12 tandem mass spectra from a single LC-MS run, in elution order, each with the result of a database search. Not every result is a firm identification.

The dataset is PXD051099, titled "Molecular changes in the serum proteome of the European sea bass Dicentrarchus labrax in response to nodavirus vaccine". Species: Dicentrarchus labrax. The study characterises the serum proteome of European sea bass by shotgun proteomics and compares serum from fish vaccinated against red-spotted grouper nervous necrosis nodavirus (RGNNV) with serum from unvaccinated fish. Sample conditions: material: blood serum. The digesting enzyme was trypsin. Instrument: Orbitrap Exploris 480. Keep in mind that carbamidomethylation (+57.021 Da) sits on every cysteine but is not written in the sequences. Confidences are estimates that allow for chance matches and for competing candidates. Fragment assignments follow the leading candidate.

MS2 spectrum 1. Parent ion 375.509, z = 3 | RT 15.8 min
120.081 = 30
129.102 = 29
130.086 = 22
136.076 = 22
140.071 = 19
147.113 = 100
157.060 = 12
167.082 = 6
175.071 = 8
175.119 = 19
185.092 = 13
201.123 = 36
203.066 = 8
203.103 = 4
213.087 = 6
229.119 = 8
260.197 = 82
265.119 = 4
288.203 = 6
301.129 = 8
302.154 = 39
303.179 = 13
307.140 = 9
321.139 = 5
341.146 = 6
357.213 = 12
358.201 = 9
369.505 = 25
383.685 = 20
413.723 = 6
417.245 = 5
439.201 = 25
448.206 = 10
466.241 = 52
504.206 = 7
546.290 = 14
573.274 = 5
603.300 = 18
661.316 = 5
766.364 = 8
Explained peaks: 136.076 -> immonium Y | 175.119 -> y1 | 213.087 -> b2-NH3 | 302.154 -> y4++ | 303.179 -> y2 | 321.139 -> b5-H2O++ | 341.146 -> b3-H2O | 369.505 -> parent-H2O+++ | 383.685 -> y5++ | 439.201 -> y6-H2O++ | 448.206 -> y6++ | 466.241 -> y3 | 504.206 -> b4-H2O | 603.300 -> y4 | 766.364 -> y5
Candidate peptides:
1) QTEYHYQR - 99%
Modified residues: none
Molecular formula: C49H69N15O16
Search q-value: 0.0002

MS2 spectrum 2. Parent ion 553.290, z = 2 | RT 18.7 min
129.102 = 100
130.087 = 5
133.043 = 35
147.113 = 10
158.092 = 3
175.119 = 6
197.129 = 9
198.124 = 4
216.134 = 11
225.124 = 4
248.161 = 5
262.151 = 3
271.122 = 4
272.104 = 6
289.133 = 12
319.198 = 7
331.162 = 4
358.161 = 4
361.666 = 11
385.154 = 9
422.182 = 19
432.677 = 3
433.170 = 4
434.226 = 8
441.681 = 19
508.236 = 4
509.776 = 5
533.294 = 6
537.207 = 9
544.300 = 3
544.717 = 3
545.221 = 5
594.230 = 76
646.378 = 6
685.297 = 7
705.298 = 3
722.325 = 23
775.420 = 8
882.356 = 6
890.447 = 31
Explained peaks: 129.102 -> y1-H2O | 130.087 -> y1-NH3 | 147.113 -> y1 | 198.124 -> b2-H2O | 216.134 -> b2 | 248.161 -> y2 | 319.198 -> y3 | 331.162 -> b3 | 358.161 -> internal-DEL | 434.226 -> y4 | 509.776 -> y9++ | 533.294 -> y5 | 646.378 -> y6 | 775.420 -> y7 | 890.447 -> y8
Candidate peptides:
1) SKDELVDATK - 99%
Modified residues: none
Molecular formula: C46H80N12O19
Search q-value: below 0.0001

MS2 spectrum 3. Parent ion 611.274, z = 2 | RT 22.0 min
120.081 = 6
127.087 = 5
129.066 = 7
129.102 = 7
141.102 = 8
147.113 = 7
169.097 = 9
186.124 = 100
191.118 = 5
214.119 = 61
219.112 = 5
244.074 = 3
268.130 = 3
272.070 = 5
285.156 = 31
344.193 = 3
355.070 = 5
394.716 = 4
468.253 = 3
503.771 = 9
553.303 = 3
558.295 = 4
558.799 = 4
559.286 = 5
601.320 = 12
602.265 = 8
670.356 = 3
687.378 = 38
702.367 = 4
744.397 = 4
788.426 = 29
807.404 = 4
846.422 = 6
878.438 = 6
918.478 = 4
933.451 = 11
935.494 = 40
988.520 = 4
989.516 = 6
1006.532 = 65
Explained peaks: 129.102 -> y1-H2O | 147.113 -> y1 | 272.070 -> b2-NH3 | 601.320 -> y5 | 602.265 -> parent-H2O++ | 702.367 -> y6 | 846.422 -> y8 | 933.451 -> y9
Candidate peptides:
1) QCSGSTPDLEK - 90%
Modified residues: only the fixed ones
Molecular formula: C48H80N14O21S
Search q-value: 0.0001

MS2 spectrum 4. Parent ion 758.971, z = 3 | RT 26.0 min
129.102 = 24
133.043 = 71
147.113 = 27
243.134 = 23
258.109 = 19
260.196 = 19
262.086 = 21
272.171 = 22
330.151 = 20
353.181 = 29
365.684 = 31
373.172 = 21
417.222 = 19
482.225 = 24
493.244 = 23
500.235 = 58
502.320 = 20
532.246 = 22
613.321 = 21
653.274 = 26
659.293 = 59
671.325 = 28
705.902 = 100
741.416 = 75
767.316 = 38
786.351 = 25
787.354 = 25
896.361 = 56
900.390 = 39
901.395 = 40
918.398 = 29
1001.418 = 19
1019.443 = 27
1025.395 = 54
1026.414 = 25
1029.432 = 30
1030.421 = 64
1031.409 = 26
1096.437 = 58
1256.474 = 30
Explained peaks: 129.102 -> y1-H2O | 133.043 -> immonium C(cam) | 147.113 -> y1 | 330.151 -> b5++ | 493.244 -> y4 | 653.274 -> y5 | 659.293 -> b5 | 767.316 -> y6 | 896.361 -> y7 | 900.390 -> b7-H2O | 901.395 -> b7-H2O M+1 | 918.398 -> b7 | 1001.418 -> b8-H2O | 1019.443 -> b8 | 1025.395 -> y8 | 1096.437 -> y9 | 1256.474 -> y10
Candidate peptides:
1) LCRNDVCTCAEENCSMQK - 99%
Modified residues: only the fixed ones
Molecular formula: C85H143N29O34S5
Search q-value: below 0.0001

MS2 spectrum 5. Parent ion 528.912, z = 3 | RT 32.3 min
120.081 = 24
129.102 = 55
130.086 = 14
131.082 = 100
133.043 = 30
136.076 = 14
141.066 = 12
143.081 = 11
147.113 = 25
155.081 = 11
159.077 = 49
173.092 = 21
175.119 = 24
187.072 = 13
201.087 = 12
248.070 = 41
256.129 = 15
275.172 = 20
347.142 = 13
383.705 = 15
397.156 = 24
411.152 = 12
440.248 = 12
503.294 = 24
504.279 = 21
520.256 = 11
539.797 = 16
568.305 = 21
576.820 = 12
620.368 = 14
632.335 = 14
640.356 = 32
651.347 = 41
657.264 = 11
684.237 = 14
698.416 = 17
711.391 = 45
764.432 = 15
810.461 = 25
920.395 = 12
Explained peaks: 120.081 -> immonium F | 133.043 -> immonium C(cam) | 175.119 -> y1 | 411.152 -> b6++ | 651.347 -> y5 | 684.237 -> b5 | 764.432 -> y6
Candidate peptides:
1) HEEQCHISIFER - 90%
Modified residues: only the fixed ones
Molecular formula: C67H101N21O22S
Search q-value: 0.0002

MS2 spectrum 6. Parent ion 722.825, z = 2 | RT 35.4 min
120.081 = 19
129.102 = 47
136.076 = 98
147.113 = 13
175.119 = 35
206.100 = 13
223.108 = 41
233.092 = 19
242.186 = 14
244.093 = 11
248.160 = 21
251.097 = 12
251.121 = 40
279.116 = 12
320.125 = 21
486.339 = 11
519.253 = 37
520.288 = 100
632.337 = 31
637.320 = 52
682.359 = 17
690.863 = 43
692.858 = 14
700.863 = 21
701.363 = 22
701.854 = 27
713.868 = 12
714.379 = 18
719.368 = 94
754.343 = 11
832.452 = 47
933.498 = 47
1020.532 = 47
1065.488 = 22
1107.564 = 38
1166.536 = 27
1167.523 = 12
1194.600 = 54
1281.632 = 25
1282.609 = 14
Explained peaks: 120.081 -> immonium F | 129.102 -> y1-H2O | 136.076 -> immonium Y | 147.113 -> y1 | 248.160 -> y2 | 251.121 -> a2 | 279.116 -> b2 | 637.320 -> y5 | 1065.488 -> y9 | 1166.536 -> y10
Candidate peptides:
1) MFTGNQEPYETK - 90%
Modified residues: none
Molecular formula: C63H93N15O22S
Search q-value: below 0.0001
Likely also present: YSSSSTLSLSQER (2+), giving 175.119 -> y1 | 519.253 -> y4 | 632.337 -> y5 | 719.368 -> y6 | 832.452 -> y7 | 933.498 -> y8 | 1020.532 -> y9 | 1107.564 -> y10 | 1194.600 -> y11 | 1281.632 -> y12

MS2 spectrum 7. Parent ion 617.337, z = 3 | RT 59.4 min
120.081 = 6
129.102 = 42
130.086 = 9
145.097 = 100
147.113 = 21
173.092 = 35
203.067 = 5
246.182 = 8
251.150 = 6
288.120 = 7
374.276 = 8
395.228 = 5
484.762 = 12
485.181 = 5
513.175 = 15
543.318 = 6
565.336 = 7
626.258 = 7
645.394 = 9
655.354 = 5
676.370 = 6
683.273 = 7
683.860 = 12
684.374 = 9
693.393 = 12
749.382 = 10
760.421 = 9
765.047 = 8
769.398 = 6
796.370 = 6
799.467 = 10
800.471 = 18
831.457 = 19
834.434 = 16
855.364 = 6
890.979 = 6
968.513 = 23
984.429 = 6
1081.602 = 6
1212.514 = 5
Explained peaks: 120.081 -> immonium F | 129.102 -> y1-H2O | 130.086 -> y1-NH3 | 147.113 -> y1 | 203.067 -> b2 | 395.228 -> y3 | 543.318 -> b5 | 565.336 -> y5 | 676.370 -> y6-NH3 | 693.393 -> y6 | 769.398 -> b7 | 1081.602 -> y10
Candidate peptides:
1) SDVKLPETSSIQAVTFK - 90%
Modified residues: none
Molecular formula: C82H136N20O28
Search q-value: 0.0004

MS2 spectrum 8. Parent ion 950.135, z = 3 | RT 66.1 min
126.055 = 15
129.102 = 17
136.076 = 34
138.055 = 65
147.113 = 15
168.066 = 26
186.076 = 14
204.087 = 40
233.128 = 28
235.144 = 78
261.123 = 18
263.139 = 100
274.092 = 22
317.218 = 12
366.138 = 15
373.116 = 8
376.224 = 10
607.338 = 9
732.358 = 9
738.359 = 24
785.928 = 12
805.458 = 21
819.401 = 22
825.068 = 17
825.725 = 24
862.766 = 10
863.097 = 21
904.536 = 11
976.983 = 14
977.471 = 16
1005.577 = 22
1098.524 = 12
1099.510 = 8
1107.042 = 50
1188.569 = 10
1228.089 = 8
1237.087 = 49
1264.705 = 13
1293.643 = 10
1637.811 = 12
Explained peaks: 129.102 -> y1-H2O | 136.076 -> immonium Y | 147.113 -> y1 | 233.128 -> internal-PY-CO | 235.144 -> a2 | 261.123 -> internal-PY | 263.139 -> b2 | 317.218 -> y3 | 376.224 -> b3 | 607.338 -> y11++ | 805.458 -> y7 | 825.068 -> y21+++ | 862.766 -> y22+++ | 863.097 -> y22+++ M+1 | 904.536 -> y8 | 976.983 -> y17++ | 1005.577 -> y9 | 1098.524 -> y19-NH3++ | 1107.042 -> y19++ | 1188.569 -> y20++ | 1228.089 -> y21-H2O++ | 1237.087 -> y21++ | 1293.643 -> y22++
Candidate peptides:
1) YVLPYPYHDEKDDAHTVFQNVGLK - 90%
Modified residues: none
Molecular formula: C132H190N32O39
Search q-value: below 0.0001

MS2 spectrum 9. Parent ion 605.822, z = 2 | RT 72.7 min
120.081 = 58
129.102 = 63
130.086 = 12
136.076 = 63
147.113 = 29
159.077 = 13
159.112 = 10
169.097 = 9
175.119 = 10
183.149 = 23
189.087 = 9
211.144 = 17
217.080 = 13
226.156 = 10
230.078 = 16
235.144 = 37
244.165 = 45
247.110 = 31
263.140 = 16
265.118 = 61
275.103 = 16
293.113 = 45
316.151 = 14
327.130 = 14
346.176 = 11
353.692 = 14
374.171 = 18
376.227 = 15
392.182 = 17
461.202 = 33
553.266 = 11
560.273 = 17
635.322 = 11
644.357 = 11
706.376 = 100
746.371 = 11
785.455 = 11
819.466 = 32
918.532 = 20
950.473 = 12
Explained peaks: 120.081 -> immonium F | 129.102 -> y1-H2O | 130.086 -> y1-NH3 | 136.076 -> immonium Y | 147.113 -> y1 | 183.149 -> internal-LP-CO | 211.144 -> internal-LP | 235.144 -> internal-YV-CO | 263.140 -> internal-YV | 265.118 -> a2 | 275.103 -> b2-H2O | 293.113 -> b2 | 353.692 -> y6++ | 374.171 -> b3-H2O | 392.182 -> b3 | 461.202 -> internal-PSFE | 560.273 -> internal-PSFEV | 706.376 -> y6 | 819.466 -> y7 | 918.532 -> y8
Candidate peptides:
1) EYVLPSFEVK - 90%
Modified residues: none
Molecular formula: C58H87N11O17
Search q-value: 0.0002

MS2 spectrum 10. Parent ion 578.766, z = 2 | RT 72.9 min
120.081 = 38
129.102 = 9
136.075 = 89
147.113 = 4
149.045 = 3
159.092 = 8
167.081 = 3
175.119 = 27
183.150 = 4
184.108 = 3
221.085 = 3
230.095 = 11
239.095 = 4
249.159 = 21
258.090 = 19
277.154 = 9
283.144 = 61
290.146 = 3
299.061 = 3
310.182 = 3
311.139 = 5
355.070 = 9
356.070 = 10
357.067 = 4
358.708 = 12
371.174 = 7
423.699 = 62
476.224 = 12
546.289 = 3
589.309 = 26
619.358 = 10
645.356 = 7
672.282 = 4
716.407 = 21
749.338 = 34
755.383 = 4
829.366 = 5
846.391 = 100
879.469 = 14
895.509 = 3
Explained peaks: 120.081 -> immonium F | 136.075 -> immonium Y | 159.092 -> immonium W | 175.119 -> y1 | 230.095 -> internal-PC-CO | 258.090 -> internal-PC | 283.144 -> a2 | 290.146 -> y2 | 311.139 -> b2 | 371.174 -> internal-PCI | 423.699 -> y6++ | 476.224 -> y3 | 589.309 -> y4 | 672.282 -> internal-PCIWD | 749.338 -> y5 | 829.366 -> y6-NH3 | 846.391 -> y6
Candidate peptides:
1) YFPCIWDR - 99%
Modified residues: only the fixed ones
Molecular formula: C55H73N13O13S
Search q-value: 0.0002

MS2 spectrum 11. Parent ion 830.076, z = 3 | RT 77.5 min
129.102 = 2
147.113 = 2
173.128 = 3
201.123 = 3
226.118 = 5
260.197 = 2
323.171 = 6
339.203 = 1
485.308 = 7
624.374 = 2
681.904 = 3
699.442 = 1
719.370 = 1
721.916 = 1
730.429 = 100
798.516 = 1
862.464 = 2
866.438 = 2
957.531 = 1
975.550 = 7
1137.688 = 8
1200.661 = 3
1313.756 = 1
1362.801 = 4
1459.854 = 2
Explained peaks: 719.370 -> y6 | 866.438 -> y7
Candidate peptides:
1) KPWEVTVDKFNDYFTDLNTR - 60%
Likely also present: TVPPQPLEVTLPQIK (2+), giving 147.113 -> y1 | 201.123 -> b2 | 260.197 -> y2 | 485.308 -> y4 | 699.442 -> y6 | 862.464 -> b8 | 1137.688 -> y10 | 1362.801 -> y12 | 1459.854 -> y13

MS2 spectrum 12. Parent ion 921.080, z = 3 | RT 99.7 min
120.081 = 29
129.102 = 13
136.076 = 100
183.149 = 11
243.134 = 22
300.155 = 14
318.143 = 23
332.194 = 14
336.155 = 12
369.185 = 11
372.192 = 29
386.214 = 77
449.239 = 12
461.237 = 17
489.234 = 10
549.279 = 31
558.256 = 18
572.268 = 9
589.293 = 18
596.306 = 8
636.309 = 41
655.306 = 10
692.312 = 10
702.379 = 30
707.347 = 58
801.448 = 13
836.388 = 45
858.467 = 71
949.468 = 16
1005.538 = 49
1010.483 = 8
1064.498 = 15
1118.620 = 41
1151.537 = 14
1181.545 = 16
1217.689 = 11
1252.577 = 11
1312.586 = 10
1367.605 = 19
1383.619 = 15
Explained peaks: 120.081 -> immonium F | 136.076 -> immonium Y | 243.134 -> internal-LE | 300.155 -> internal-LEG | 318.143 -> internal-YPG | 369.185 -> y4-NH3 | 372.192 -> b3 | 386.214 -> y4 | 489.234 -> internal-PLYD | 549.279 -> y5 | 558.256 -> b5 | 636.309 -> y6 | 655.306 -> b6 | 707.347 -> y7 | 836.388 -> y8 | 949.468 -> y9 | 1064.498 -> y10 | 1151.537 -> y11 | 1252.577 -> y12 | 1367.605 -> y13
Candidate peptides:
1) [-17.0265]-QFLEGPLYDSNFDTSDLEASYPGGR - 99%
Modified residues: cyclisation to pyroglutamate on the N-terminus
Molecular formula: C123H173N29O44
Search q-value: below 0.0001
Likely also present: ATYLFGEEVNGMAYVLFGVIQEGQK (3+), giving 332.194 -> y3 | 336.155 -> b3 | 449.239 -> b4 | 461.237 -> y4 | 589.293 -> y5 | 596.306 -> b5 | 702.379 -> y6 | 801.448 -> y7 | 858.467 -> y8 | 1005.538 -> y9 | 1010.483 -> b9 | 1118.620 -> y10 | 1181.545 -> b11 | 1217.689 -> y11 | 1312.586 -> b12 | 1383.619 -> b13